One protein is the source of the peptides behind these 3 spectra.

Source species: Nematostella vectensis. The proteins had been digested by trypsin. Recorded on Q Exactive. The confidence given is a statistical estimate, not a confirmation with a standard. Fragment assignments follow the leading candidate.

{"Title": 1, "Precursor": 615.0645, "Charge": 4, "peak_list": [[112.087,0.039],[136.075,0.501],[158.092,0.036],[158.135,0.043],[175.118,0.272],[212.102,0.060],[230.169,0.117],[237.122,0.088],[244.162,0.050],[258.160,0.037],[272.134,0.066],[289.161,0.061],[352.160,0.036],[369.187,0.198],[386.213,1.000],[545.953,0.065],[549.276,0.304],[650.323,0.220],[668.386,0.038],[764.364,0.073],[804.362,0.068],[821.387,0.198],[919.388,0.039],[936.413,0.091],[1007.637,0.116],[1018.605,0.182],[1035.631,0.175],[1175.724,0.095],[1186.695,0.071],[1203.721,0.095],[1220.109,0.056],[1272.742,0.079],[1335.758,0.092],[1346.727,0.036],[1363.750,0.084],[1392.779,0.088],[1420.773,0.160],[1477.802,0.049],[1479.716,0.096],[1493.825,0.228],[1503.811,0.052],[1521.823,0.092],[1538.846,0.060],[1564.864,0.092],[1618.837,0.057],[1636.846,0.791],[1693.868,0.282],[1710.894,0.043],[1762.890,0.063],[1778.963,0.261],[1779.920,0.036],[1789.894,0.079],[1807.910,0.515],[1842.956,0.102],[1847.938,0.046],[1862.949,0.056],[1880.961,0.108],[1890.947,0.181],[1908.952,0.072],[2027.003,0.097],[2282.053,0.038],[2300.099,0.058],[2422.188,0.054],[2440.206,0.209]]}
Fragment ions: y1 +R at 175.118 | y2 +N at 289.161 | y3 +P at 386.213 | y4 +Y at 549.276 | y5 +T at 650.323 | y6 +N at 764.364 | y7 +G at 821.387 | y8 +D at 936.413 | b2++ +(tmt)-RE at 258.160 | b4 +YK(tmt) at 1035.631 | b6 +PA at 1203.721 | b7 +C(cam) at 1363.750 | b8 +G at 1420.773 | b9 +T at 1521.823 | b10 +D at 1636.846 | b11 +G at 1693.868 | b12 +N at 1807.910 | b13 +T at 1908.952 | y1-NH3 at 158.092 | y2-NH3 at 272.134 | y3-NH3 at 369.187 | y7-NH3 at 804.362 | y8-NH3 at 919.388 | b4-NH3 at 1018.605 | b6-NH3 at 1186.695 | b7-NH3 at 1346.727 | b9-H2O at 1503.811 | b10-H2O at 1618.837 | b12-H2O at 1789.894 | b13-H2O at 1890.947 | a4 at 1007.637 | a6 at 1175.724 | a7 at 1335.758 | a8 at 1392.779 | a9 at 1493.825 | a12 at 1779.920 | a13 at 1880.961 | PN internal at 212.102 | Imm-R-NH3 at 112.087 | Imm-Y at 136.075 | cleaved tag at 230.169
Suggested sequence: (tmt)-REYK(tmt)PAC(cam)GTDGNTYPNR, confident, 99%

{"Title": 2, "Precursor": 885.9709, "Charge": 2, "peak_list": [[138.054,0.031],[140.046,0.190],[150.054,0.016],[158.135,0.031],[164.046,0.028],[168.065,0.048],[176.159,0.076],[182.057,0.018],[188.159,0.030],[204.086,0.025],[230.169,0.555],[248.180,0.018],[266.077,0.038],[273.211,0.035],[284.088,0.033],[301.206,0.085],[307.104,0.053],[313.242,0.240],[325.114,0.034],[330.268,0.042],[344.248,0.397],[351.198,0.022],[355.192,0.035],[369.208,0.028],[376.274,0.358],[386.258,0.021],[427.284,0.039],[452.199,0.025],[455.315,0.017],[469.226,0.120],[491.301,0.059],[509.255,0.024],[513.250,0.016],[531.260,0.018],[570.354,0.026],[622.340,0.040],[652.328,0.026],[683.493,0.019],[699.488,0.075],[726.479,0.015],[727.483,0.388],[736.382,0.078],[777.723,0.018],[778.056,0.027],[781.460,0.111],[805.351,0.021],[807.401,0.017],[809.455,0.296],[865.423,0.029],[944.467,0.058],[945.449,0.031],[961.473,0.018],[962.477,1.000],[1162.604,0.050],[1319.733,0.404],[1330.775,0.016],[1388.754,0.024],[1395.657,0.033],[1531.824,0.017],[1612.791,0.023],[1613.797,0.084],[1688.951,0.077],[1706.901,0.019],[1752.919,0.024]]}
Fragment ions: y1 +K(tmt) at 376.274 | y2 +D at 491.301 | y3 +M at 622.340 | y4 +N at 736.382 | y5 +E at 865.423 | y6 +P at 962.477 | y7 +K(tmt) at 1319.733 | b1 +(tmt)-A at 301.206 | b2 +C(triox) at 452.199 | b3 +K(tmt) at 809.455 | b8 at 1395.657 | y6-H2O at 944.467 | y6-NH3 at 945.449 | a1 at 273.211 | a3 at 781.460 | K(tmt)P internal at 455.315 | C(triox)K(tmt) internal at 509.255 | cleaved tag at 230.169
Suggested sequence: (tmt)-AC(triox)K(tmt)PENMDK(tmt), probable, 90%

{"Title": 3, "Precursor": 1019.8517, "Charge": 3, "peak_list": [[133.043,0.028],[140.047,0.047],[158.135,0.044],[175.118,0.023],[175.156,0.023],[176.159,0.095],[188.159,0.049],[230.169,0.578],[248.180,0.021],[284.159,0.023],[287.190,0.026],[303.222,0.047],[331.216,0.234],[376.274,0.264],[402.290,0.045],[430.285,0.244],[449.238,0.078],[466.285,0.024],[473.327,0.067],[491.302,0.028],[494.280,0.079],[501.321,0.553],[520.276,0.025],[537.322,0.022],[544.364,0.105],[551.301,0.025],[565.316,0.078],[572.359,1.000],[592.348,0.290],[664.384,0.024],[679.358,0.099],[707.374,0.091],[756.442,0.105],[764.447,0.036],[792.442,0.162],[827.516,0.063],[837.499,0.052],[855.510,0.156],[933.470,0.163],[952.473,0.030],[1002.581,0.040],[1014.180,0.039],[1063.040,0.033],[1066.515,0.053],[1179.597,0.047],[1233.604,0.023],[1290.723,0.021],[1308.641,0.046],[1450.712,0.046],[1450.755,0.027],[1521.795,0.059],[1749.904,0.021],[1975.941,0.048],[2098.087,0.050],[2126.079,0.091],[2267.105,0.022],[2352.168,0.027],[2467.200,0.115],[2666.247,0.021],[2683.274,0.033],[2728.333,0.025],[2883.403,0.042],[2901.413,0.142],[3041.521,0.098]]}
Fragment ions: y1 +K(tmt) at 376.274 | y2 +D at 491.302 | y3 +T at 592.348 | y4 +N(deam) at 707.374 | y6 +PE at 933.470 | y7 +K(tmt) at 1290.723 | y8 +C(cam) at 1450.755 | y9 +A at 1521.795 | y11 +VE at 1749.904 | b1 +(tmt)-T at 331.216 | b2 +Y at 494.280 | b3 +A at 565.316 | b4 +N at 679.358 | b5 +L at 792.442 | b6 +C(cam) at 952.473 | b7 +N at 1066.515 | b8 +L at 1179.597 | b9 +E at 1308.641 | b14++ at 1063.040 | b17++ +PEN(deam) at 1233.604 | a1 at 303.222 | a2 at 466.285 | a3 at 537.322 | a5 at 764.447 | p-NH3+++ at 1014.180 | Imm-C(cam) at 133.043 | cleaved tag at 230.169
Suggested sequence: (tmt)-TYANLC(cam)NLEVEAC(cam)K(tmt)PEN(deam)TDK(tmt), confident, 99%

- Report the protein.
  Kazal-like domain-containing protein (NEMVEDRAFT_v1g113651, A7SCV8).

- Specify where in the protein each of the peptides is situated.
  TYANLCNLEVEACKPENTDK (81-100), REYKPACGTDGNTYPNR (121-137), ACKPENMDK (195-203).

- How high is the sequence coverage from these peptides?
  19% of the protein: 46 of 244 residues.